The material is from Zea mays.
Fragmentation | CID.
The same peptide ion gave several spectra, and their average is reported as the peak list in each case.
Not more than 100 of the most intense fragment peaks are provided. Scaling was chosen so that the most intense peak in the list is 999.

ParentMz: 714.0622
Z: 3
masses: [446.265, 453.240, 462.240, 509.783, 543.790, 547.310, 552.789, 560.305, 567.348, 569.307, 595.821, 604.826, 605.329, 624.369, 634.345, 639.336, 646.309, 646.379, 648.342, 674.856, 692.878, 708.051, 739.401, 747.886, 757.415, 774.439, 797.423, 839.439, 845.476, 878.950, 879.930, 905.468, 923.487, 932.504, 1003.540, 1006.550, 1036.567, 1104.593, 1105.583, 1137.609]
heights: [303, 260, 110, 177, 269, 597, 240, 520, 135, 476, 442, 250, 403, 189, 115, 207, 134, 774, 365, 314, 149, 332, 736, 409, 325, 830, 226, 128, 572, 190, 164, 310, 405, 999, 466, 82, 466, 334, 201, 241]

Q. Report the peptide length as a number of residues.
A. Its length is 21 residues.

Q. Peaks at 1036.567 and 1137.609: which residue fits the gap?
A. The distance between the peaks is 101.042, which fits the residue mass of threonine (T), 101.048.

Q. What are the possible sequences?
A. RPISLGDPSLTASAQVTLASR
ID confidence: very high

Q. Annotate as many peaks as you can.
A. 446.27: y4; 453.24: b9-H2O++; 462.24: b9++; 509.78: b10-H2O++; 543.79: y11-H2O++; 547.31: y5; 552.79: y11++; 560.31: b11-H2O++; 567.35: b5; 569.31: b11++; 595.82: b12-H2O++; 604.83: b12++; 624.37: b6; 639.34: b13-H2O++; 646.38: y6; 648.34: b13++; 674.86: b14-H2O++; 692.88: y14-NH3++; 708.05: precursor-H2O+++; 739.40: b7; 747.89: b15++; 757.42: y7-NH3; 774.44: y7; 797.42: b16++; 839.44: b17-NH3++; 845.48: y8; 878.95: y18-NH3++; 905.47: b9-H2O; 923.49: b9; 932.50: y9; 1003.54: y10; 1036.57: b10; 1104.59: y11; 1105.58: y11 iso1; 1137.61: b11